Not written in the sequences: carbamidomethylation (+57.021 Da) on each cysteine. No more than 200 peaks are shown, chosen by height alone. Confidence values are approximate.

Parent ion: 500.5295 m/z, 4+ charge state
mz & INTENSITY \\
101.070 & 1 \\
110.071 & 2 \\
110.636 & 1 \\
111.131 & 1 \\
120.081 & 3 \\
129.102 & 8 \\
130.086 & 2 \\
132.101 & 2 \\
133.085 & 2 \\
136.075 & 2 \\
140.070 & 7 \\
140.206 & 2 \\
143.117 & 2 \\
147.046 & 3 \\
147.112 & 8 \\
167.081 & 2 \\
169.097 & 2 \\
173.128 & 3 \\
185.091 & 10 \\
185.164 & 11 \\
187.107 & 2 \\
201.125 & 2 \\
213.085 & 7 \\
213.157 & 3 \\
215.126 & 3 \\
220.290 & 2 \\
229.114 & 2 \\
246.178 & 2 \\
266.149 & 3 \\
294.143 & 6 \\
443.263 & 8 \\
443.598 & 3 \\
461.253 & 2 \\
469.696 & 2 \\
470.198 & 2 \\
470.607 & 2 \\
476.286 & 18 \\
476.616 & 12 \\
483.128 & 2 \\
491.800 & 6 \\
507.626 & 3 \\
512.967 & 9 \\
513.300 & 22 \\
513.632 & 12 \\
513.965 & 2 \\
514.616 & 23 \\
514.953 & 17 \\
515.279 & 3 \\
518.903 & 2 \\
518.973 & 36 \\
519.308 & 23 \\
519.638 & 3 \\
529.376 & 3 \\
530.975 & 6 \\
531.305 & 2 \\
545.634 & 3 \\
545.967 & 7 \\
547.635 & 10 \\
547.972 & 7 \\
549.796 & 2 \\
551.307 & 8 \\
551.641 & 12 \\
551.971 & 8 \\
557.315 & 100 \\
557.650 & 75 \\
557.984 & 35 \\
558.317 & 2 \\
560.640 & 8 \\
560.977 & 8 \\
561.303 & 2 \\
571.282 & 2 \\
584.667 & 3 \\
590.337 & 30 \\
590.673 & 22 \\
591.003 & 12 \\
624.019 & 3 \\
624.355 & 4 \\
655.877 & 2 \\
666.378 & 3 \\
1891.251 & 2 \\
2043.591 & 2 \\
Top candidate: ETVDQVEELRRDLRIK - near certain, 99%
Theoretical neutral mass: 1998.0858 Da
Protein: Cytoplasmic dynein 1 heavy chain 1 (DYNC1H1, Q14204)
Location: 3210-3225
Protein's organism: Homo sapiens
Measured neutral mass: 1998.089 Da
Labelled peaks:
mz,ion
147.112,y1
529.376,y4
443.263,y10 3+
476.286,y11 3+
518.973,y12 3+
557.315,y13 3+
590.337,y14 3+
624.019,y15 3+
129.102,y1-H2O
130.086,y1-NH3
655.877,y10-NH3 2+
213.085,b2-H2O
101.070,imm. Q
443.598,y10 3+ iso1
476.616,y11 3+ iso1
519.308,y12 3+ iso1
519.638,y12 3+ iso2
557.650,y13 3+ iso1
557.984,y13 3+ iso2
558.317,y13 3+ iso3
590.673,y14 3+ iso1
591.003,y14 3+ iso2
624.355,y15 3+ iso1

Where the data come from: The analysed material came from Homo sapiens. Sample conditions: material: colorectal tissue, microdissected cells (FFPE); clinical group: adenoma. Digestion protease: trypsin. Fragmentation was done with HCD.